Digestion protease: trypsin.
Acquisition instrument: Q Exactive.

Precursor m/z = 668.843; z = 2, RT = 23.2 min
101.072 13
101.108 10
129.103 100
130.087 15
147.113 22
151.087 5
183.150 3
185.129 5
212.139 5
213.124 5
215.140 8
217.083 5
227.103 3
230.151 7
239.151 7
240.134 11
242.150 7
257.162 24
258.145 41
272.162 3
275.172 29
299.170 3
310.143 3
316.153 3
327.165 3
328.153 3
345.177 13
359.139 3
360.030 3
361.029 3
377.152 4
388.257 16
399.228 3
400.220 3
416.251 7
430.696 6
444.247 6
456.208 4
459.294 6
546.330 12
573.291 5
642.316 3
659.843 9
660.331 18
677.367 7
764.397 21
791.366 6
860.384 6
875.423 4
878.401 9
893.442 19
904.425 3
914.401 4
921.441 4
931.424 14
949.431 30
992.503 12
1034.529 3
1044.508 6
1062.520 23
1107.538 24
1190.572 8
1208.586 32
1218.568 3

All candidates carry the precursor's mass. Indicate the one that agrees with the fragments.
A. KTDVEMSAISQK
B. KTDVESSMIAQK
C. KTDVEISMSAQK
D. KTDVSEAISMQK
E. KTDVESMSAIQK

KTDVESMSAIQK, listed as E.

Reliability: confident, 99%
Peak assignments: imm Q (101.072) | a1 (101.108) | y1-H2O (129.103) | y1-NH3 (130.087) | y1 (147.113) | int. AI (185.129) | b2-H2O (212.139) | b2-NH3 (213.124) | int. TD (217.083) | b2 (230.151) | int. IQ (242.150) | y2-H2O (257.162) | y2-NH3 (258.145) | int. SAI (272.162) | y2 (275.172) | int. TDV (316.153) | b3-H2O (327.165) | b3-NH3 (328.153) | b3 (345.177) | int. SMSA (377.152) | y3 (388.257) | int. SAIQ (400.220) | a4 (416.251) | b8-H2O++ (430.696) | b4 (444.247) | y4 (459.294) | y5 (546.330) | b5 (573.291) | b6-H2O (642.316) | p-H2O++ (659.843) | y6 (677.367) | y7 (764.397) | b7 (791.366) | b8-H2O (860.384) | y8-H2O (875.423) | b8 (878.401) | y8 (893.442) | a9 (921.441) | b9-H2O (931.424) | b9 (949.431) | y9 (992.503) | a10 (1034.529) | b10-H2O (1044.508) | b10 (1062.520) | y10 (1107.538) | b11 (1190.572) | y11 (1208.586)